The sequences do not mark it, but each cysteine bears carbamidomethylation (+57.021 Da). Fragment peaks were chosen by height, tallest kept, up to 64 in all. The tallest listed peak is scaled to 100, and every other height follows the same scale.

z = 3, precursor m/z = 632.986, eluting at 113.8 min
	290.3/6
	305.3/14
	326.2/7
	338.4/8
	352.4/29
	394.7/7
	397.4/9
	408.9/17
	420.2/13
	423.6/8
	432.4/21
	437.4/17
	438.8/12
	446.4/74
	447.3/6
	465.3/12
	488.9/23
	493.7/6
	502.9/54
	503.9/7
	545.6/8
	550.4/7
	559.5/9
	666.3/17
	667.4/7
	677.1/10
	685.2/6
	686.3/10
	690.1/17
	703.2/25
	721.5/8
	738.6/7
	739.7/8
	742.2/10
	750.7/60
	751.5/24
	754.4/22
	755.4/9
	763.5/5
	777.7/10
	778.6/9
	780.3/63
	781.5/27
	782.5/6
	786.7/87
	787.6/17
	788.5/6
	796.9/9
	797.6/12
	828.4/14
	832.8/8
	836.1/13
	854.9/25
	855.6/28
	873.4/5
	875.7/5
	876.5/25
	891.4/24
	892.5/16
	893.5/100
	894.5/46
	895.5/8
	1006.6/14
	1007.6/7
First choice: STHAELDHILNFVDASK
Certainty: near certain, 99%
Elemental formula: C83H129N23O28 | Monoisotopic mass: 1895.9377 Da | Share of listed intensity explained: 64% | Backbone bonds with an ion: 12 of 16 | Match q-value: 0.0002 | Measured neutral mass: 1895.936 Da | Residues the ladder does not order: S1-T2, L6-D7, A15-K17
What each peak is:
	290.3/6 [?]
	305.3/14 [y3]
	326.2/7 [b3]
	338.4/8 [?]
	352.4/29 [?]
	394.7/7 [?]
	397.4/9 [?]
	408.9/17 [?]
	420.2/13 [y4]
	423.6/8 [?]
	432.4/21 [?]
	437.4/17 [b8-H2O++]
	438.8/12 [?]
	446.4/74 [b8++]
	447.3/6 [?]
	465.3/12 [?]
	488.9/23 [?]
	493.7/6 [?]
	502.9/54 [b9++]
	503.9/7 [?]
	545.6/8 [?]
	550.4/7 [b10-H2O++]
	559.5/9 [b10++]
	666.3/17 [y6]
	667.4/7 [y6 isotope]
	677.1/10 [?]
	685.2/6 [?]
	686.3/10 [y12++]
	690.1/17 [b12++]
	703.2/25 [?]
	721.5/8 [?]
	738.6/7 [?]
	739.7/8 [b13++]
	742.2/10 [?]
	750.7/60 [y13++]
	751.5/24 [?]
	754.4/22 [b7]
	755.4/9 [b7 isotope]
	763.5/5 [y7-NH3]
	777.7/10 [?]
	778.6/9 [?]
	780.3/63 [y7]
	781.5/27 [y7 isotope]
	782.5/6 [?]
	786.7/87 [y14++]
	787.6/17 [?]
	788.5/6 [?]
	796.9/9 [b14++]
	797.6/12 [?]
	828.4/14 [?]
	832.8/8 [?]
	836.1/13 [?]
	854.9/25 [y15++]
	855.6/28 [?]
	873.4/5 [b8-H2O]
	875.7/5 [?]
	876.5/25 [?]
	891.4/24 [b8]
	892.5/16 [b8 isotope]
	893.5/100 [y8]
	894.5/46 [y8 isotope]
	895.5/8 [?]
	1006.6/14 [y9]
	1007.6/7 [y9 isotope]

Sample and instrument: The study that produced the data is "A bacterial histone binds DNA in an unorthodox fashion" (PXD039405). Experimental condition: organism: Bdellovibrio bacteriovorus; material: cells; extract: sucrose gradient top fraction (soluble cytosolic proteins); method: LTQ Orbitrap Velos, CID, 120 min stepped gradient. Digest: trypsin. Fragmentation method: CID. Expect fragment mass errors of up to 0.5 m/z.